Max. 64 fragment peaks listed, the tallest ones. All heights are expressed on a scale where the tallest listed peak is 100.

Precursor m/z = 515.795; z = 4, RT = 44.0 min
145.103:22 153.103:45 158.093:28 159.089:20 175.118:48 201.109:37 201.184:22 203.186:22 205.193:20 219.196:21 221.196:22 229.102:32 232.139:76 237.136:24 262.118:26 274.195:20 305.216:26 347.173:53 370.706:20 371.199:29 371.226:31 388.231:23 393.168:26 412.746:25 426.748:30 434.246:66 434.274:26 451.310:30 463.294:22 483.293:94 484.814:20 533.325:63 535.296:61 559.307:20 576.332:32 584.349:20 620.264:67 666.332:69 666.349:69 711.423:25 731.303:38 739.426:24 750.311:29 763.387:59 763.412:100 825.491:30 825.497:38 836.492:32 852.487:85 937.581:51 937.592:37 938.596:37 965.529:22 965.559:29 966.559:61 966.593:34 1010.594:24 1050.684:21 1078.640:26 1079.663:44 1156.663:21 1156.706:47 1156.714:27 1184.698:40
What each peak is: 158.093 y(1)-NH3, 175.118 y(1), 371.199 y(3)-NH3, 388.231 y(3), 533.325 b(2), 535.296 y(4), 584.349 b(8)-NH3 2+, 666.332 y(5), 763.387 y(6), 1184.698 b(8)
Putative IDs:
  [+304.2054]-EVPRPLSTLPMFNVR: 0.99
Backbone bonds with an ion: 7 of 14; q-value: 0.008; Taxon: Felis catus; Residues whose order the peaks leave open: E1-V2, P3-T8, N13-V14

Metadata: Sample origin: Felis catus. Recorded for this sample: time: 7 days post-infection. Cleavage enzyme: trypsin. Data were collected on TripleTOF 5600.